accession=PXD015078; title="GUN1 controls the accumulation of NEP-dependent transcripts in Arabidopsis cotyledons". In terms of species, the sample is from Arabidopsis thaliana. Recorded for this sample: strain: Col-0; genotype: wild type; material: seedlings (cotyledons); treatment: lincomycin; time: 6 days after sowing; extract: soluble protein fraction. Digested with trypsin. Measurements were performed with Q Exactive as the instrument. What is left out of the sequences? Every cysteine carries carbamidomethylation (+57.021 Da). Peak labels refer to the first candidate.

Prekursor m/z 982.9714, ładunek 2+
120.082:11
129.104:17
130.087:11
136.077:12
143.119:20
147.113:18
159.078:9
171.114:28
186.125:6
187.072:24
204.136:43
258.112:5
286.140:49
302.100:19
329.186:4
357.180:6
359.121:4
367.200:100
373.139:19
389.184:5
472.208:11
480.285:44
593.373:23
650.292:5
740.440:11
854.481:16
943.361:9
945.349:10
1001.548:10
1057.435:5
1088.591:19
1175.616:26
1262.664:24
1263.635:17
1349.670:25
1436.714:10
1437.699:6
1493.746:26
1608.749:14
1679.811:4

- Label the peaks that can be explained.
  147.113: y1; 204.136: y2; 367.200: y3; 480.285: y4; 593.373: y5; 740.440: y6; 854.481: y7; 1001.548: y8; 1088.591: y9; 1175.616: y10; 1262.664: y11; 1349.670: y12; 1436.714: y13; 1493.746: y14; 1608.749: y15; 1679.811: y16; 171.114: b2; 286.140: b3; 357.180: b4; 472.208: b5; 129.104: y1-H2O; 130.087: y1-NH3; 186.125: y2-H2O; 143.119: a2; 329.186: a4; 159.078: internal-AD-CO; 187.072: internal-AD; 258.112: internal-ADA; 302.100: internal-DAN(deam); 359.121: internal-DAN(deam)G; 373.139: internal-ADAN(deam); 120.082: immonium F; 136.077: immonium Y

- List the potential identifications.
  VADAN(deam)GSSSSSFNFLIYGK
Probability correct: 0.99

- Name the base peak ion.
  The ion y3 gives the peak at m/z 367.200; it corresponds to the last 3 residues (YGK), charge 1+.

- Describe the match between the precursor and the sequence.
  The m/z calculates to 982.9654, so the error is +6.1 ppm.

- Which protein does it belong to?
  Bifunctional dTDP-4-dehydrorhamnose 3,5-epimerase/dTDP-4-dehydrorhamnose reductase (NRS/ER, Q9LQ04), residues 2 to 20 (shared; other genes: 1).

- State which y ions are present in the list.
  y1, y2, y3, y4, y5, y6, y7, y8, y9, y10, y11, y12, y13, y14, y15 and y16.